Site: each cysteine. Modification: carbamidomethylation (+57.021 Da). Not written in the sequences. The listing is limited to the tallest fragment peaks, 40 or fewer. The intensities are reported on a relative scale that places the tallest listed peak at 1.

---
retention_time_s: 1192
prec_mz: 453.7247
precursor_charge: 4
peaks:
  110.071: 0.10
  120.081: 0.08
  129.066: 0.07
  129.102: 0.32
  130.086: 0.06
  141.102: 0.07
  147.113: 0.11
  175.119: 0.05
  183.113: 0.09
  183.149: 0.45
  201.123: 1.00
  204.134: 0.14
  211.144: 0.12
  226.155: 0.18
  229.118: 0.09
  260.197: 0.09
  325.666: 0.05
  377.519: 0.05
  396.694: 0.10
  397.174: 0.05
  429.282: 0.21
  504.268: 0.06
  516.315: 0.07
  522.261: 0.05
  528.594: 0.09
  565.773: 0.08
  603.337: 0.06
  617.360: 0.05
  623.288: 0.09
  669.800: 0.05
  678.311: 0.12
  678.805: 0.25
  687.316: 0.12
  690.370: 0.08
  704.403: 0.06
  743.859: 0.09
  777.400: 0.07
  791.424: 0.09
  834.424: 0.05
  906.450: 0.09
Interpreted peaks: 147.11 -> y1 +K; 204.13 -> y2 +G; 429.28 -> y4 +PK; 516.32 -> y5 +S; 617.36 -> y6 +T; 791.42 -> y8 +SS; 906.45 -> y9 +D; 522.26 -> y10²⁺ +H; 565.77 -> y11²⁺ +S; 377.52 -> y11³⁺; 623.29 -> y12²⁺ +D; 687.32 -> y13²⁺ +Q; 743.86 -> y14²⁺ +I; 528.59 -> y15³⁺ +P; 396.69 -> y15⁴⁺; 229.12 -> b2 +DL; 129.10 -> y1-H2O; 130.09 -> y1-NH3; 678.31 -> y13-H2O²⁺; 678.81 -> y13-NH3²⁺; 201.12 -> a2; 183.15 -> LP-CO internal; 211.14 -> LP internal; 226.16 -> PK internal; 110.07 -> immonium H
Possible sequences:
1. DLPIQDSHDSSTSPKGK, probability 0.99
Modifications: none | Theoretical neutral mass: 1810.8697 Da | Mass error: -0.0 ppm | Bonds covered: 13 of 16 | Observed mass: 1810.870 Da | Residues whose order the peaks leave open: D1-L2, P14-K15

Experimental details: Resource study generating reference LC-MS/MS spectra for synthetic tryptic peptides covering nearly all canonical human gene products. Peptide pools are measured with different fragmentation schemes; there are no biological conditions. The method of fragmentation was HCD. Material: synthetic peptides.